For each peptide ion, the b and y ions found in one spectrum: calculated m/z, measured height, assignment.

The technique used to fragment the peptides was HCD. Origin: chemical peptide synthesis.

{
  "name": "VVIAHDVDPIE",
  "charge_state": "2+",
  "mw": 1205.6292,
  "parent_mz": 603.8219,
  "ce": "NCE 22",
  "peak_mz": [473.753,849.446,946.499,148.060,1059.583,358.197,530.295,1008.500,734.420,199.144,473.224,425.227,261.145,895.416,635.351,504.753,312.228,520.324,824.378,1107.568,383.265,687.320],
  "I": [100,57,36,32,31,30,17,12,9,9,7,6,5,3,1,1,1,1,1,1,1,1],
  "ion": ["b9²⁺","b8","b9","y1","b10","y3","b10²⁺","y9","b7","b2","y4","b8²⁺","y2","y8","b6","y9²⁺","b3","b5","y7","y10","b4","y6"]
}

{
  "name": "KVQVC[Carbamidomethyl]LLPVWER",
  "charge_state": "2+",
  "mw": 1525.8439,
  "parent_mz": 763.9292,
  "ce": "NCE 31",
  "peak_mz": [686.362,1072.561,1171.629,1299.688,799.446,912.530,175.119,1398.756,356.229,841.496,455.298,228.171,490.241,728.412,615.328,304.162,1037.618,650.348,589.309,1352.740,1223.697,536.784,699.882],
  "I": [100,89,57,41,40,32,17,17,17,16,14,9,9,9,6,5,4,4,3,2,1,1,1],
  "ion": ["y5","y8","y9","y10","y6","y7","y1","y11","b3","b7","b4","b2","y3","b6","b5","y2","b9","y10²⁺","y4","b11","b10","y8²⁺","y11²⁺"]
}

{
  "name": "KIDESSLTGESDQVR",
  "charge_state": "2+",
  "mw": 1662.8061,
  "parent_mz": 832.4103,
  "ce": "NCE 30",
  "peak_mz": [891.417,790.369,1178.565,1422.634,402.246,1091.533,1004.501,604.305,357.213,1307.607,773.404,175.119,242.186,874.452,486.256,660.320,573.288,1262.575,733.348,1060.516,1535.718,274.187,517.273,931.473,1390.633,654.307,574.278],
  "I": [100,78,54,51,50,47,33,32,30,25,25,24,19,18,15,13,12,11,11,8,7,6,5,4,3,2,2],
  "ion": ["y8","y7","y11","y13","y3","y10","y9","y5","b3","y12","b7","y1","b2","b8","b4","b6","b5","b12","y6","b10","y14","y2","y4","b9","b13","y12²⁺","b11²⁺"]
}

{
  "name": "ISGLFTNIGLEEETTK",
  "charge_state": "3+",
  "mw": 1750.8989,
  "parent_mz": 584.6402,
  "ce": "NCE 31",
  "peak_mz": [733.388,906.441,258.145,201.123,518.297,607.293,849.420,371.229,903.493,147.113,478.251,1019.526,619.345,349.208],
  "I": [100,99,59,58,26,24,24,21,14,13,11,10,8,7],
  "ion": ["b7","y8","b3","b2","b5","y5","y7","b4","b9","y1","y4","y9","b6","y3"]
}

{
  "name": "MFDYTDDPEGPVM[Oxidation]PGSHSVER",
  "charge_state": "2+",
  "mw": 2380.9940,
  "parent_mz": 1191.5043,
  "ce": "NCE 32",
  "peak_mz": [868.427,394.143,747.854,1494.701,1268.605,175.119,1015.463,490.262,888.308,627.321,1211.584,634.806,771.374,304.162,714.353,557.206,994.936,279.116,403.230,658.254,805.367,1367.546,1171.425,1609.728,606.296,1825.802,699.328,1114.403],
  "I": [100,50,39,31,18,17,16,16,15,12,11,8,7,6,6,6,6,6,5,5,5,4,3,3,3,3,2,2],
  "ion": ["y8","b3","y14²⁺","y14","y12","y1","y9","y4","b7","y5","y11","y12²⁺","y7","y2","y6","b4","y18²⁺","b2","y3","b5","y15²⁺","b12","b10","y15","y11²⁺","y17","y13²⁺","b9"]
}

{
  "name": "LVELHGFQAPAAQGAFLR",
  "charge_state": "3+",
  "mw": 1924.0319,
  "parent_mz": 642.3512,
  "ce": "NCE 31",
  "peak_mz": [563.330,465.761,930.516,995.531,762.426,691.389,833.463,924.494,175.119,213.160,796.435,546.795,506.309,498.269,462.751,435.271,592.345,1163.621,582.314,288.203,342.202,1001.553,649.367,735.884,1234.658,856.947,710.373,906.481,501.280,638.844],
  "I": [100,83,81,70,64,59,43,29,18,17,15,14,14,12,10,10,10,9,8,8,8,8,8,6,6,5,5,4,4,3],
  "ion": ["y5","y9²⁺","y9","b9","y7","y6","y8","b8","y1","b2","b7","b10²⁺","y4","b9²⁺","b8²⁺","y3","b5","b11","b11²⁺","y2","b3","y10","b6","y14²⁺","b12","y16²⁺","b14²⁺","y17²⁺","y10²⁺","y12²⁺"]
}

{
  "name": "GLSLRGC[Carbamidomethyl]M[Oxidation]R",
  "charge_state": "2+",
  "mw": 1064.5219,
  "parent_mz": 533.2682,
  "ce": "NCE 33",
  "peak_mz": [175.119,258.145,171.113,539.206,527.330,744.382,891.418,372.695,448.215,404.699,322.154,504.758,584.352,348.157,371.229,482.185],
  "I": [100,82,78,49,41,22,18,16,11,9,7,6,5,5,4,4],
  "ion": ["y1","b3","b2","y4","b5","b7","b8","b7²⁺","y7²⁺","y6²⁺","y2","y8²⁺","b6","y5²⁺","b4","y3"]
}

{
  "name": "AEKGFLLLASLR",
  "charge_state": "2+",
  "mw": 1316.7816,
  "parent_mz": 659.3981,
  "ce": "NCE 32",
  "peak_mz": [559.356,559.358,989.614,785.524,672.440,932.593,446.272,1117.709,386.203,533.272,375.235,175.119,201.087,646.356,623.880,759.440,329.182,872.524,288.203,1030.593,1143.677],
  "I": [100,100,97,43,42,27,23,13,11,9,8,8,7,7,5,4,3,2,2,1,1],
  "ion": ["y5","y10²⁺","y9","y7","y6","y8","y4","y10","b4","b5","y3","y1","b2","b6","y11²⁺","b7","b3","b8","y2","b10","b11"]
}

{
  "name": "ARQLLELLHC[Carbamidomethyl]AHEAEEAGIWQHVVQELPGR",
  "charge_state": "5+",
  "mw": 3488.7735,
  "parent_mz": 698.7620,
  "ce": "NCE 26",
  "peak_mz": [699.378,634.316,657.995,591.302,548.288,674.860,524.609,329.193,759.912,798.447,677.002,795.431,711.415,517.791,442.277,924.474,721.888,851.740,571.320,859.952,481.594,1015.000,824.499,897.515,731.402,469.288,469.295,786.409,886.449,959.992,821.928,412.753,537.825,1034.574,1071.542,581.820,356.204,356.211,950.970,653.358,889.435,714.697,175.119,819.409,806.054,450.242,1016.842,931.141,683.345,776.723,617.840,970.143,865.096,530.623,986.489,350.193,487.937,1024.513,232.140,165.100,449.261,399.727,506.944,291.690],
  "I": [100,11,9,9,8,8,7,7,7,6,6,4,3,3,3,2,2,2,2,2,2,2,2,2,1,1,1,1,1,1,1,1,1,1,1,1,1,1,1,1,1,1,1,1,1,1,1,1,1,1,1,1,1,1,1,1,1,1,1,1,1,1,1,1],
  "ion": ["y6","b16³⁺","b17³⁺","b15³⁺","b14³⁺","y11²⁺","b13³⁺","y3","y13²⁺","y7","b18³⁺","y14²⁺","b6","y9²⁺","y4","y16²⁺","b12²⁺","y22³⁺","y5","y15²⁺","b12³⁺","b18²⁺","b7","y8","y12²⁺","b4","b8²⁺","b13²⁺","b15²⁺","y17²⁺","b14²⁺","b7²⁺","b9²⁺","y9","b19²⁺","y10²⁺","b3","b6²⁺","b16²⁺","b11²⁺","y23³⁺","b19³⁺","y1","b21³⁺","y21³⁺","y11³⁺","b26³⁺","b24³⁺","y18³⁺","b20³⁺","b10²⁺","y25³⁺","b22³⁺","y14³⁺","b17²⁺","y6²⁺","y12³⁺","y18²⁺","y2","y3²⁺","y8²⁺","y7²⁺","y13³⁺","b5²⁺"]
}

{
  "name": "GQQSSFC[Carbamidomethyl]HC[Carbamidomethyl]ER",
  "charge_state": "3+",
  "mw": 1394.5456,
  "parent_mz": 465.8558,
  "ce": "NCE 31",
  "peak_mz": [541.711,601.251,498.195,186.087,454.679,761.282,464.192,381.145,605.740,175.119,301.129,995.382,908.350,304.162,314.146,1082.414],
  "I": [100,52,48,48,38,37,35,32,27,22,13,12,11,8,4,3],
  "ion": ["y8²⁺","y4","y7²⁺","b2","y6²⁺","y5","y3","y5²⁺","y9²⁺","y1","y4²⁺","y7","y6","y2","b3","y8"]
}

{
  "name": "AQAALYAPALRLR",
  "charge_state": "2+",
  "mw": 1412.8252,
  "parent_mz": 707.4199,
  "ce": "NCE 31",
  "peak_mz": [271.140,725.478,200.103,959.578,342.177,796.515,175.119,607.872,1072.663,455.261,572.353,1214.737,1143.700,618.325,1239.721,536.835,689.362,398.761,671.901,480.293,288.203,363.243,557.388,136.074],
  "I": [100,91,79,78,63,58,58,41,33,28,26,21,20,17,17,16,15,15,15,12,11,10,4,4],
  "ion": ["b3","y6","b2","y8","b4","y7","y1","y11²⁺","y9","b5","y10²⁺","y11","y10","b6","b12","y9²⁺","b7","y7²⁺","y12²⁺","y8²⁺","y2","y6²⁺","y4","imm. Y"]
}